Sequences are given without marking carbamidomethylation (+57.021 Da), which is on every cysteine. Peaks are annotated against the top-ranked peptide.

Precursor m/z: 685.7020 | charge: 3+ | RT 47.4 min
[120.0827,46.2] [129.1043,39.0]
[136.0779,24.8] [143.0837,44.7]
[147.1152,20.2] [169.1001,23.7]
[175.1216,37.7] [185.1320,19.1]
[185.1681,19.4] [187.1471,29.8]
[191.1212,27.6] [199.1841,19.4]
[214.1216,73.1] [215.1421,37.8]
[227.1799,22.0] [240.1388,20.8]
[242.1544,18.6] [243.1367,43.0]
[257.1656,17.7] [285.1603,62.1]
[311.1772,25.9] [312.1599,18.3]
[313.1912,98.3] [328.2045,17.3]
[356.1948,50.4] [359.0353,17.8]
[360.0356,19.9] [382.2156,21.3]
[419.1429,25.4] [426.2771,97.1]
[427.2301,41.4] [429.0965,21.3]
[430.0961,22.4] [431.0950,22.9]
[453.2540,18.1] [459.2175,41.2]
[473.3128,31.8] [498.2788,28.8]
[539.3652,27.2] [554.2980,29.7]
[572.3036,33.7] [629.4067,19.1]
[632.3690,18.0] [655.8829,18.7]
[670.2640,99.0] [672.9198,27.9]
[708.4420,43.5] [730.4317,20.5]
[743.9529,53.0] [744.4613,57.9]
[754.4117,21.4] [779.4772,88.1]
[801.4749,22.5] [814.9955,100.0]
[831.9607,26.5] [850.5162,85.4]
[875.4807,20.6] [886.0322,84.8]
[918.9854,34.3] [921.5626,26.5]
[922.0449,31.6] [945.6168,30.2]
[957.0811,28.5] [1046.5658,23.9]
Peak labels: 175.1216 -> y1 +R, 143.0837 -> b2 +AA, 214.1216 -> b3 +A, 285.1603 -> b4 +A, 356.1948 -> b5 +A, 498.2788 -> b7 +AA, 257.1656 -> y2-NH3, 328.2045 -> a5
ID: AAAAAAAAAAAAEEKREEKVR - high, 90%
Modified residues: none
Elemental formula: C85H147N29O30
Calculated mass: 2054.0869 Da
Precursor error: -1.3 ppm

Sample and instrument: This sample is of Homo sapiens origin. The data were collected using HCD fragmentation.